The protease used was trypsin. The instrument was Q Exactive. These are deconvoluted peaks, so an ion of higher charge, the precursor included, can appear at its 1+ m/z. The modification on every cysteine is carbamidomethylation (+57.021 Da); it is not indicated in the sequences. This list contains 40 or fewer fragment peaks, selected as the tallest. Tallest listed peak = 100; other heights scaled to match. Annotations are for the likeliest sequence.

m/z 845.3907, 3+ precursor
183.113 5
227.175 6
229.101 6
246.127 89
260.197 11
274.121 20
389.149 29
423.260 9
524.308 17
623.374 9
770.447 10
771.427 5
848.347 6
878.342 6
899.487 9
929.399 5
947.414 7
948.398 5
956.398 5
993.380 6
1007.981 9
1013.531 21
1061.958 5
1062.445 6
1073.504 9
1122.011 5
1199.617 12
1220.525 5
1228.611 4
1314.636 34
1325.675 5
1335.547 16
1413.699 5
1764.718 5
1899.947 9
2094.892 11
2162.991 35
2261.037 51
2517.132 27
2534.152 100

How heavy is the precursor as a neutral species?
2533.150 Da, which is the difference m/z − 1.00728 multiplied by 3.

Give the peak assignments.
* 260.197 = y2
* 423.260 = y3
* 524.308 = y4
* 623.374 = y5
* 770.447 = y6
* 899.487 = y7
* 1013.531 = y8
* 1199.617 = y9
* 1314.636 = y10
* 1413.699 = y11
* 1899.947 = y15
* 1007.981 = y16^2+
* 1073.504 = y17^2+
* 2261.037 = y18
* 274.121 = b2
* 389.149 = b3
* 878.342 = b7
* 1220.525 = b10
* 1335.547 = b11
* 1764.718 = b14
* 956.398 = b15^2+
* 1122.011 = y18-H2O^2+
* 2094.892 = b17-NH3
* 246.127 = a2
* 2534.152 = precursor

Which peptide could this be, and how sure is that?
CIDMDKDDKVDWNEFVTYLK (99%)